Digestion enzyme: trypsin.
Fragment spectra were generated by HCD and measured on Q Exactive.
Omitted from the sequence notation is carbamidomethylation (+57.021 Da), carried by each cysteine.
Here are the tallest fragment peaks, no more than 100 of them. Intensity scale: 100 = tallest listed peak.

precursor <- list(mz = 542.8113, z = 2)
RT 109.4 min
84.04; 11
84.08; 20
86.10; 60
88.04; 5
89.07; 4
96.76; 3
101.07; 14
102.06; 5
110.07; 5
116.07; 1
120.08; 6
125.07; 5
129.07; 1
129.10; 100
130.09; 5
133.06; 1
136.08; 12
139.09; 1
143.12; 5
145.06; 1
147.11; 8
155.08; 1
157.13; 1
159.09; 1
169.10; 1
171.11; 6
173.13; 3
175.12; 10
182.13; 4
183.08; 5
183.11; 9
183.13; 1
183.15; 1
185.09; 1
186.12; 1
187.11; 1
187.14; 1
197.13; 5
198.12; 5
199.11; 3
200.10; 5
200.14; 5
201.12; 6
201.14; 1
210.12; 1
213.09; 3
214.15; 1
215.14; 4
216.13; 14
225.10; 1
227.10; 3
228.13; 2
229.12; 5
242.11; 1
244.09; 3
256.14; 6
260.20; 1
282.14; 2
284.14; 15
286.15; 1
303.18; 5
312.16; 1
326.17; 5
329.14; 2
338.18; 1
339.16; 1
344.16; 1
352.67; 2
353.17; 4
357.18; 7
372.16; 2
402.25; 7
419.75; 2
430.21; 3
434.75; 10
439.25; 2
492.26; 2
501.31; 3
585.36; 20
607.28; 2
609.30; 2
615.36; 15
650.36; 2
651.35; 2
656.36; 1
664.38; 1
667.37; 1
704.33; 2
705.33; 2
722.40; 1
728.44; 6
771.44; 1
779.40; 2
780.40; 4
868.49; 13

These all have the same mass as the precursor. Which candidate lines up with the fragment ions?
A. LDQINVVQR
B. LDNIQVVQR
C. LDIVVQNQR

Result: A, LDQINVVQR. Matched b and y ions: 8 for A, 5 for B and 3 for C.

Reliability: 0.99
Ions assigned: imm. Q-NH3 = 84.04; imm. L/I = 86.10; imm. D = 88.04; imm. Q = 101.07; y1 = 175.12; a2 = 201.12; b2 = 229.12; y2-NH3 = 286.15; y2 = 303.18; b3-H2O = 339.16; b3 = 357.18; y3 = 402.25; y4 = 501.31; y5 = 615.36; y6 = 728.44